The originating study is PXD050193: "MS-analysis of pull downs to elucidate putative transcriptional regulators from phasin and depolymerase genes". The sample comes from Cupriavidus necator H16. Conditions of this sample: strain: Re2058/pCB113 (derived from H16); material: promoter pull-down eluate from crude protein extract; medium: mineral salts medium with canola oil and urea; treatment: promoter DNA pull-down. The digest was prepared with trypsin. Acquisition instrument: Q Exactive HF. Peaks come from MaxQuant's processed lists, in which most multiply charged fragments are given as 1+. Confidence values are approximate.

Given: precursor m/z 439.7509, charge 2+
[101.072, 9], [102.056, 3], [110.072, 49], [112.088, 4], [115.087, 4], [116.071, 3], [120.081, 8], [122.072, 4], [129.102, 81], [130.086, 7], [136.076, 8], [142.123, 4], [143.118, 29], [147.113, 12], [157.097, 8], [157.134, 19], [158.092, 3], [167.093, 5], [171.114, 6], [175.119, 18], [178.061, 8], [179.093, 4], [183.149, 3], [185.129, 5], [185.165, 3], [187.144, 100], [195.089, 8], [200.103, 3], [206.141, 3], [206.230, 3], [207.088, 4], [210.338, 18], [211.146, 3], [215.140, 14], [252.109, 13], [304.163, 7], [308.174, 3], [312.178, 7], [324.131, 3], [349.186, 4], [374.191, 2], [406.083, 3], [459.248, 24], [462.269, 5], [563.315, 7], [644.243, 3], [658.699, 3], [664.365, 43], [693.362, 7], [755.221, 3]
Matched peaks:
- 175.12: y1
- 349.19: y3
- 462.27: y4
- 563.32: y5
- 664.37: y6
- 215.14: b2
- 158.09: y1-NH3
- 187.14: a2
- 112.09: imm(R-NH3)
Proposed peptides:
1. TITTLSSR: near certain, 99%
Chemical formula: C36H67N11O14 | Matched intensity: 33% | Protein: Antitoxin (stbD, Q0K6C0) | Residues: 2-9 | Species: Cupriavidus necator | Measured neutral mass: 877.487 Da